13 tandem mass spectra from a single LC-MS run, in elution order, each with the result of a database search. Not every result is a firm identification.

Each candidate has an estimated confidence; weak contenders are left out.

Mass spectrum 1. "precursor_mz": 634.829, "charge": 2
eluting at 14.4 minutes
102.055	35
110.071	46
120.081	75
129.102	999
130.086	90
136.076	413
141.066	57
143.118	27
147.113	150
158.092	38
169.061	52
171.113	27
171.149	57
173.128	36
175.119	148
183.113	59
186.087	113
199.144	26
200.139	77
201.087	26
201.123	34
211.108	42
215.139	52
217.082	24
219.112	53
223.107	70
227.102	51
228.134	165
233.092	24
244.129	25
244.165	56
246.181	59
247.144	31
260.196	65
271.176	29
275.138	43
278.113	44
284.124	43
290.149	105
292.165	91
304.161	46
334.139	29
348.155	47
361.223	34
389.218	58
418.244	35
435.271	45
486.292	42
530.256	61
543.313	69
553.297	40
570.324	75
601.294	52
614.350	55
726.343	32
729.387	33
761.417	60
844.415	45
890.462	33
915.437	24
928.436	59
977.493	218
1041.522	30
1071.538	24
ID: YKSQ(deam)FAGPEIK
P(correct): 0.99
Alternative assignments: none
Identified fragments:
102.055: imm E
120.081: imm F
129.102: y1-H2O+
130.086: y1-NH3+
136.076: imm Y
147.113: y1+
260.196: y2+
275.138: b2-NH3+
284.124: int(GPE)
292.165: b2+
348.155: int(Q(deam)FA)
486.292: y4+
543.313: y5+
553.297: y10++
614.350: y6+
726.343: b6+
761.417: y7+
890.462: y8+
977.493: y9+

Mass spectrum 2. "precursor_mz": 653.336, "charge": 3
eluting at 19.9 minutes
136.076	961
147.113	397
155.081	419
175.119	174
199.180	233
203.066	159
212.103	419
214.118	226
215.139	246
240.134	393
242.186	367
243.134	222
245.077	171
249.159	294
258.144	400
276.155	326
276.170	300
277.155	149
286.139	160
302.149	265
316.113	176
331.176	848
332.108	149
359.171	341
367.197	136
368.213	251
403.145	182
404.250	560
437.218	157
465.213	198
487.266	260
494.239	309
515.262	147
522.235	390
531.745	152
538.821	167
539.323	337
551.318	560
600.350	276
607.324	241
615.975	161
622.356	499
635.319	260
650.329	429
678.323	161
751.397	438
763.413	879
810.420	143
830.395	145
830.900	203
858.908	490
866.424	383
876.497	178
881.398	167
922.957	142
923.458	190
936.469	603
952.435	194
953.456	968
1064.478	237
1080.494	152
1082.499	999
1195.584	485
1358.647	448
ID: VK(me)GPGFYIESDEAFKEK
P(correct): 0.80
Alternative assignments: none
Identified fragments:
136.076: imm Y
147.113: y1+
155.081: int(GP)
203.066: int(SD)
212.103: int(GPG)
215.139: int(IE-CO)
242.186: b2+
243.134: int(IE)
245.077: int(DE)
249.159: int(YI-CO)
258.144: y2-H2O+
276.155: y2+
276.170: int(FK)
277.155: int(YI)
302.149: int(PGF)
316.113: int(DEA)
332.108: int(ESD)
359.171: int(GPGF)
367.197: y6-H2O++
403.145: int(SDEA)
404.250: y3+
465.213: int(PGFY)
551.318: y4+
600.350: b6+
622.356: y5+
751.397: y6+
763.413: b7+
830.395: y14++
830.900: y14++ 13C
858.908: y15++
866.424: y7+
876.497: b8+
953.456: y8+
1082.499: y9+
1195.584: y10+
1358.647: y11+

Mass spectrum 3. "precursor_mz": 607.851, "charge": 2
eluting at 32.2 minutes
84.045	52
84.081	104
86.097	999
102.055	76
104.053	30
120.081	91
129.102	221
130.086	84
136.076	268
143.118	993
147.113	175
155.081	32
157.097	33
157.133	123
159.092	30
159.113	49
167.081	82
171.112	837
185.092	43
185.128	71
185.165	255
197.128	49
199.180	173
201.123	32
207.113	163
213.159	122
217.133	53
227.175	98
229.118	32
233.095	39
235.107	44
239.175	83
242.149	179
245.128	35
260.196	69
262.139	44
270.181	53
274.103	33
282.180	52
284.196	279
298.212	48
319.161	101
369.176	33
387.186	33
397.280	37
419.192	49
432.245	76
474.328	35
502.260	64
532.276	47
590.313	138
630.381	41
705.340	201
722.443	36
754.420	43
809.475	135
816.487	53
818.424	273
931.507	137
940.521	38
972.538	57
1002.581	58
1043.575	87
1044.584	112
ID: GIAYSTFTIIK via the M+1 peak
P(correct): 0.99
Alternative assignments: none
Identified fragments:
84.081: imm K-NH3
86.097: imm L/I
120.081: imm F
129.102: y1-H2O+
130.086: y1-NH3+
136.076: imm Y
143.118: a2+
147.113: y1+
157.133: int(IA-CO)
171.112: b2+
185.128: int(IA)
199.180: int(II-CO)
207.113: int(AY-CO)
227.175: int(II)
235.107: int(AY)
242.149: b3+
260.196: y2+
474.328: y4+
722.443: y6+
809.475: y7+
972.538: y8+
1043.575: y9+
1044.584: y9+ 13C

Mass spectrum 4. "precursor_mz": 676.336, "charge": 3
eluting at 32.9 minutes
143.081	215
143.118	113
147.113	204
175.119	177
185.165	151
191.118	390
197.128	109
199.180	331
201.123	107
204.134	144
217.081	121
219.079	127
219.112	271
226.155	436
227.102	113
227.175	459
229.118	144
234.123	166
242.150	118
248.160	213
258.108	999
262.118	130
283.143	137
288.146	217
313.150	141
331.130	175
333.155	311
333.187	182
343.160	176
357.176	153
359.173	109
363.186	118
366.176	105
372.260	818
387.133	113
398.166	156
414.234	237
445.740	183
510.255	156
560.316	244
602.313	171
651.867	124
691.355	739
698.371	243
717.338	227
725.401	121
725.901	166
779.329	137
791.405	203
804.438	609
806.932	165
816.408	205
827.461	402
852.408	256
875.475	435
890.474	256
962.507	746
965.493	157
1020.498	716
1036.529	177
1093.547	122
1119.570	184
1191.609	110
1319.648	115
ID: FANFAGVEAVGFVDDDPKK via the M+1 peak
P(correct): 0.99
Alternative assignments: none
Identified fragments:
147.113: y1+
191.118: a2+
219.112: b2+
333.155: b3+
357.176: int(AGVE)
359.173: y6++
372.260: y3+
602.313: y5+
717.338: y6+
816.408: y7+
1020.498: y9+
1119.570: y10+
1319.648: y12+

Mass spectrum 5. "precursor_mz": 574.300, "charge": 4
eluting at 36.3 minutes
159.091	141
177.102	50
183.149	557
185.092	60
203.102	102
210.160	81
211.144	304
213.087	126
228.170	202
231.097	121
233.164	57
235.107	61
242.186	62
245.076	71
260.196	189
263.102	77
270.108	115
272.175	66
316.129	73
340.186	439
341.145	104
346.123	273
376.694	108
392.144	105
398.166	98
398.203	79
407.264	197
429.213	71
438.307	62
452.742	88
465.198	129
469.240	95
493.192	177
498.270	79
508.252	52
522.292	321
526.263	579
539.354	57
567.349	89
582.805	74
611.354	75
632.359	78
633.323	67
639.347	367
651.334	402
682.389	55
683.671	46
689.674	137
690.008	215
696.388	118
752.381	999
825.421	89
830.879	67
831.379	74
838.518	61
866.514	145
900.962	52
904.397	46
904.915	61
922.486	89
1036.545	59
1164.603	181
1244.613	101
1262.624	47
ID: KVPLEWIKPDGAGLTEDFIK and a calcium ion in place of two protons (+37.947 Da), position not fixed by the fragments
P(correct): 0.90
Alternative assignments: none
Identified fragments:
159.091: imm W
210.160: b2-H2O+
211.144: b2-NH3+
228.170: b2+
242.186: y2-H2O+
260.196: y2+
340.186: int(PLE)
346.123: int(TED)
376.694: y6++
392.144: int(EDF)
407.264: y3+
429.213: int(LEW)
438.307: b4+
452.742: y8-H2O++
493.192: int(TEDF)
522.292: y4+
526.263: int(PLEW)
539.354: a5+
567.349: b5+
633.323: y5-H2O+
639.347: int(PLEWI)
651.334: y5+
689.674: y18+++
690.008: y18+++ 13C
752.381: y6+
838.518: a7+
866.514: b7+
922.486: y8+

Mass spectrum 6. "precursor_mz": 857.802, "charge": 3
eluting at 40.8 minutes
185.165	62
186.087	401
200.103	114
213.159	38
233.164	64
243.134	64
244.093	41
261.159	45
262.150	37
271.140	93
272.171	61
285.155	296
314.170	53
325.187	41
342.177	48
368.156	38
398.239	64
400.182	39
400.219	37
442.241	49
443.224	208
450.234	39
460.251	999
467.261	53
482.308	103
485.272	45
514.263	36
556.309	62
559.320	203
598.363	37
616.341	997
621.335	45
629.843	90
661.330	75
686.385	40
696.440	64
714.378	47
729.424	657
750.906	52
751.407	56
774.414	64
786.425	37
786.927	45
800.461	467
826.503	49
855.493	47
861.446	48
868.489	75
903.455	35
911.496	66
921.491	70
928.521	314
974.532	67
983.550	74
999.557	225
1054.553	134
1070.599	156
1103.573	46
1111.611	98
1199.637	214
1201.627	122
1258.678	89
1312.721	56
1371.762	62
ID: GQVLSLKEQQFIEAAQAIGVPTSR via the M+1 peak
P(correct): 0.99
Alternative assignments: none
Identified fragments:
185.165: int(VL-CO)
186.087: b2+
200.103: int(AQ)
213.159: int(VL)
233.164: int(FI-CO)
243.134: int(IE)
261.159: int(FI)
262.150: y2+
271.140: int(AAQ)
285.155: b3+
314.170: int(IEA)
342.177: int(AAQA)
398.239: b4+
400.182: int(EAAQ)
442.241: y4-H2O+
443.224: y4-NH3+
460.251: y4+
467.261: b5-H2O+
485.272: b5+
514.263: int(KEQQ)
556.309: b10++
559.320: y5+
616.341: y6+
621.335: b11-NH3++
629.843: b11++
686.385: b12++
729.424: y7+
750.906: b13++
751.407: b13++ 13C
786.425: b14++
786.927: b14++ 13C
800.461: y8+
855.493: b8+
911.496: y9-NH3+
921.491: b17++
928.521: y9+
983.550: b9+
999.557: y10+
1070.599: y11+
1111.611: b10+
1199.637: y12+
1258.678: b11+
1312.721: y13+
1371.762: b12+

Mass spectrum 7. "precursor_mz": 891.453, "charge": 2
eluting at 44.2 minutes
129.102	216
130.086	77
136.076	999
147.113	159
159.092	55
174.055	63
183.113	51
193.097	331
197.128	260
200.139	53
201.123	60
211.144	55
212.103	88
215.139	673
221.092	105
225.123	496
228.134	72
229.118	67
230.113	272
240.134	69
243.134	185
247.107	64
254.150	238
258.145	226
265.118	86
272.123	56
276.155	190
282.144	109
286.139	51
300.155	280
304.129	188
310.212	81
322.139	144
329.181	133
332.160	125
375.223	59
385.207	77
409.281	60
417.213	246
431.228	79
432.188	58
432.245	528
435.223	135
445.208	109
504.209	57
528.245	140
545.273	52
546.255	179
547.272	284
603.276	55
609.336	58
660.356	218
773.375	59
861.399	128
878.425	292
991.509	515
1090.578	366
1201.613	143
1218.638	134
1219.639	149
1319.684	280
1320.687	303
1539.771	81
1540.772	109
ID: ELGYTQVLW(diox)LDGVEK
P(correct): 0.90
Alternative assignments: none
Identified fragments:
129.102: y1-H2O+
130.086: y1-NH3+
136.076: imm Y
147.113: y1+
159.092: imm W
193.097: int(GY-CO)
200.139: int(QV-CO)
201.123: int(LD-CO)
212.103: int(TQ-H2O)
215.139: a2+
221.092: int(GY)
225.123: b2-H2O+
228.134: int(QV)
229.118: int(LD)
230.113: int(TQ)
243.134: b2+
247.107: int(YT-H2O)
258.145: y2-H2O+
265.118: int(YT)
272.123: int(DGV)
276.155: y2+
282.144: b3-H2O+
286.139: int(LDG)
300.155: b3+
304.129: int(GYT-H2O)
322.139: int(GYT)
329.181: int(TQV)
332.160: int(LW(diox))
375.223: y3+
385.207: int(LDGV)
431.228: int(VLW(diox))
432.245: y4+
435.223: int(LGYT)
445.208: b4-H2O+
504.209: int(W(diox)LDG)
546.255: b5-H2O+
547.272: y5+
660.356: y6+
773.375: b7-H2O+
861.399: y7-NH3+
878.425: y7+
991.509: y8+
1090.578: y9+
1201.613: y10-NH3+
1218.638: y10+
1219.639: y10+ 13C
1319.684: y11+
1320.687: y11+ 13C
1539.771: y13+
1540.772: y13+ 13C

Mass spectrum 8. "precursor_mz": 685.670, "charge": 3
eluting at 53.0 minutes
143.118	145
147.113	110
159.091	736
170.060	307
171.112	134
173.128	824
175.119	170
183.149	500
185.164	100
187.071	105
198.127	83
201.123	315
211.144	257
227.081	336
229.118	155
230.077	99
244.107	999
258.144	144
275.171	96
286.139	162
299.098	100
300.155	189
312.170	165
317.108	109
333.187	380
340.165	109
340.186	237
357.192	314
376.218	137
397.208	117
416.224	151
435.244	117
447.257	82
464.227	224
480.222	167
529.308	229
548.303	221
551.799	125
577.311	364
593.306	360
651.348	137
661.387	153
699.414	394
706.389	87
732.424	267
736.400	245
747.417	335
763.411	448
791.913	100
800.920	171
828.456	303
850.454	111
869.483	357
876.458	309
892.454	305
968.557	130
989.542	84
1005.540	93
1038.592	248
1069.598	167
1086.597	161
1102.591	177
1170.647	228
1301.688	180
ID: SIEN(deam)SMGFTPLEGIIMGTR via the M+1 peak
P(correct): 0.85
Alternative assignments: none
Identified fragments:
173.128: a2+
175.119: y1+
201.123: b2+
300.155: int(LEG)
333.187: y3+
340.186: int(PLE)
397.208: int(PLEG)
464.227: y4+
577.311: y5+
747.417: y7+
876.458: y8+
989.542: y9+
1086.597: y10+

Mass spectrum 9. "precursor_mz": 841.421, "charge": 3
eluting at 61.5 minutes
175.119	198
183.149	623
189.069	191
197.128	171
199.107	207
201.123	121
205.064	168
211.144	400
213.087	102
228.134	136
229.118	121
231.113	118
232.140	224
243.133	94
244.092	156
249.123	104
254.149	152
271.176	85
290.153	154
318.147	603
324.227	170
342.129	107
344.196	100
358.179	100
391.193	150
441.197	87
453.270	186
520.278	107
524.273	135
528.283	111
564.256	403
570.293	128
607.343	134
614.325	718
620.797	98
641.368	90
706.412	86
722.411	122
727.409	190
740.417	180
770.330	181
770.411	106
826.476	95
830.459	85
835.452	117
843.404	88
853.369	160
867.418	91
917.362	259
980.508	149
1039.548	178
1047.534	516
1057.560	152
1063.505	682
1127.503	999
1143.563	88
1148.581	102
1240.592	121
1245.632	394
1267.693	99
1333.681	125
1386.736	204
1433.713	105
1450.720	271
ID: GMLDAGVAGAVFTSPTPDQ(deam)VFEAIK
P(correct): 0.90
Alternative assignments: none
Identified fragments:
189.069: b2+
228.134: int(AGV)
244.092: int(DAG)
342.129: int(PDQ(deam))
441.197: int(PDQ(deam)V)
524.273: y9++
607.343: y5+
706.412: y6+
835.452: y7+
843.404: b10+
980.508: y19-H2O++
1047.534: y9+
1148.581: y10+
1245.632: y11+
1433.713: y13+

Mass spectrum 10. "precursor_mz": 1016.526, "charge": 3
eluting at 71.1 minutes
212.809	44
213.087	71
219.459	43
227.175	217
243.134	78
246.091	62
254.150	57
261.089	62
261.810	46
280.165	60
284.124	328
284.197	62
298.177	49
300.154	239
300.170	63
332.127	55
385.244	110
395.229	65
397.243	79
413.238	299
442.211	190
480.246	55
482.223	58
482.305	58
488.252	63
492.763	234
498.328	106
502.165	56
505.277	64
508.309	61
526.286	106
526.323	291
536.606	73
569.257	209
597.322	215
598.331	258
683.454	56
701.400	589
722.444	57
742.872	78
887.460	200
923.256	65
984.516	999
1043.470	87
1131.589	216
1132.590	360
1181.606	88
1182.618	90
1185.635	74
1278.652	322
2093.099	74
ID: LLEGLPVTVEAMEEGSLFFPGEPVMNIK via the M+1 peak
P(correct): 0.90
Alternative assignments: none
Identified fragments:
227.175: b2+
243.134: int(LE)
246.091: int(MN)
261.089: int(ME)
280.165: int(PVT-H2O)
284.124: int(PGE)
298.177: int(PVT)
300.154: int(LEG)
332.127: int(EAM)
385.244: a4+
395.229: b4-H2O+
397.243: int(PVTV)
413.238: b4+
442.211: int(PVMN)
480.246: int(PGEPV)
488.252: y4-NH3+
492.763: y9++
498.328: a5+
505.277: y4+
508.309: b5-H2O+
526.286: int(PVTVE)
526.323: b5+
597.322: int(PVTVEA)
598.331: int(PVTVEA) 13C
701.400: y6+
722.444: b7+
887.460: y8+
984.516: y9+
1131.589: y10+
1132.590: y10+ 13C
1278.652: y11+

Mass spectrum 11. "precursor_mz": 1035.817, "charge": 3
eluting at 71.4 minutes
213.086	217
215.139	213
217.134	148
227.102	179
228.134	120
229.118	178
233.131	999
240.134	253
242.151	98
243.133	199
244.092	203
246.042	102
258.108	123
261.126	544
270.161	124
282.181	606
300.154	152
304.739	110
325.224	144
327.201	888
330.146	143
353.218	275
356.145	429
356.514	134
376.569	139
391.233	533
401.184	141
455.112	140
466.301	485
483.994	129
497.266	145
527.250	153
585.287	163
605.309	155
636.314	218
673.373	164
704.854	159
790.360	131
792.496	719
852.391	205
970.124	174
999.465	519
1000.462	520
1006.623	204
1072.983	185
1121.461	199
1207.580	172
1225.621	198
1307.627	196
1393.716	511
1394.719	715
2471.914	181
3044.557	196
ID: ELENVDSLSDYMEGQPALIFTDMNPFK via the M+2 peak
P(correct): 0.90
Alternative assignments: none
Identified fragments:
215.139: a2+
243.133: b2+
391.233: y3+
585.287: b5+
636.314: y5+
852.391: y7+
999.465: y8+
1000.462: y8+ 13C
1225.621: y10+
1393.716: y12+
1394.719: y12+ 13C

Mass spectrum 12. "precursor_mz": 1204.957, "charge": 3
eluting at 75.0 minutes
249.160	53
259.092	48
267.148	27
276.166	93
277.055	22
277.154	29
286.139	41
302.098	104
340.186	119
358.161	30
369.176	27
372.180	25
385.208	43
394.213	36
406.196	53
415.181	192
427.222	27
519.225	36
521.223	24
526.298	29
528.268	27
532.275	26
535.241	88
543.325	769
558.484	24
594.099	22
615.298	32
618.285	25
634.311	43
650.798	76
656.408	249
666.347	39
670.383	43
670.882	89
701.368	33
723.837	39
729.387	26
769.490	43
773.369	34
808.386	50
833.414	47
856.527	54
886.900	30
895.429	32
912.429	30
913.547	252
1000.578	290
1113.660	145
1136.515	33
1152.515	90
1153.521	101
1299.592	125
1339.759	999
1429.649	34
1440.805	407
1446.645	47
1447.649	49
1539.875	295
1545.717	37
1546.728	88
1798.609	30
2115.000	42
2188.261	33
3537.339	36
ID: YIEEVGTMNVFFIIGDEIVTPELSGSILPGITR via the M+3 peak
P(correct): 0.55
Alternative assignments: YIEEVGTMN(deam)VFFIIGDEIVTPELSGSILPGITR via the M+2 peak, probability 0.30
The extra dalton could be deamidation or an isotope peak.
Identified fragments for the first candidate:
249.160: a2+
259.092: int(EE)
276.166: y2+
277.154: b2+
286.139: int(EVG)
302.098: int(GDE)
340.186: int(PEL)
358.161: int(EEV)
372.180: int(IEE)
394.213: int(VFF)
406.196: b3+
415.181: int(EEVG)
427.222: int(VTPE)
526.298: y5-NH3+
535.241: b4+
543.325: y5+
634.311: b5+
656.408: y6+
670.383: y13++
670.882: y13++ 13C
769.490: y7+
856.527: y8+
913.547: y9+
1000.578: y10+
1113.660: y11+
1339.759: y13+
1440.805: y14+
1539.875: y15+

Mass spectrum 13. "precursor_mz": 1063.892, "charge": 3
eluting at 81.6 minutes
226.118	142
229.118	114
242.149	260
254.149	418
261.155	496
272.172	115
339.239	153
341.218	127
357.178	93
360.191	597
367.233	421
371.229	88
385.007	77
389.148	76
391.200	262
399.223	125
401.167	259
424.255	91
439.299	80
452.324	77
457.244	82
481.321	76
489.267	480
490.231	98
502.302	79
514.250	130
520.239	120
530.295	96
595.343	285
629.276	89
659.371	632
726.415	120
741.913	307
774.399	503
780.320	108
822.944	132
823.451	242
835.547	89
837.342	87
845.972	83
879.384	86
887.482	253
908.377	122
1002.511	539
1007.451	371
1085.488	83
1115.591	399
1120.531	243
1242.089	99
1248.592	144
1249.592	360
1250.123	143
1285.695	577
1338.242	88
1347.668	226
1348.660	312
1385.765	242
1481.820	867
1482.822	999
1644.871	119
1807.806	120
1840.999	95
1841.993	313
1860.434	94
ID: GLADYMEQVLQVPVYPVGLLDIDGIDINK via the M+2 peak
P(correct): 0.98
Alternative assignments: none
Identified fragments:
229.118: int(LD)
242.149: b3+
254.149: int(PVG)
261.155: y2+
341.218: int(QVL)
357.178: b4+
360.191: int(PVY)
367.233: int(PVGL)
389.148: int(MEQ)
399.223: int(GLLD)
401.167: int(DIDG)
424.255: int(QVPV)
457.244: int(PVYP)
489.267: y4+
520.239: b5+
595.343: int(PVGLLD)
659.371: y6+
774.399: y7+
780.320: b7+
822.944: y15++
823.451: y15++ 13C
887.482: y8+
908.377: b8+
1002.511: y9+
1007.451: b9+
1115.591: y10+
1120.531: b10+
1248.592: b11+
1249.592: b11+ 13C
1285.695: y12+
1347.668: b12+
1348.660: b12+ 13C
1481.820: y14+
1482.822: y14+ 13C
1644.871: y15+
1840.999: y17+
1841.993: y17+ 13C

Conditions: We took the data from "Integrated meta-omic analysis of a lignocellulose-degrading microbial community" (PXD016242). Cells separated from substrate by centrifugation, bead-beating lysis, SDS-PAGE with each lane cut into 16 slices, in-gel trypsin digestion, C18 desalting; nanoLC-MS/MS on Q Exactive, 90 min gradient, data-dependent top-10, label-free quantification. Experimental condition: organism: SEM1b microbial consortium (Ruminiclostridium thermocellum, Coprothermobacter proteolyticus, Methanothermobacter thermautotrophicus and others); material: cells from culture; medium: spruce cellulose medium; time: 13 h. The peptides come from proteins digested with trypsin. Mass spectrometer Q Exactive, fragmentation HCD.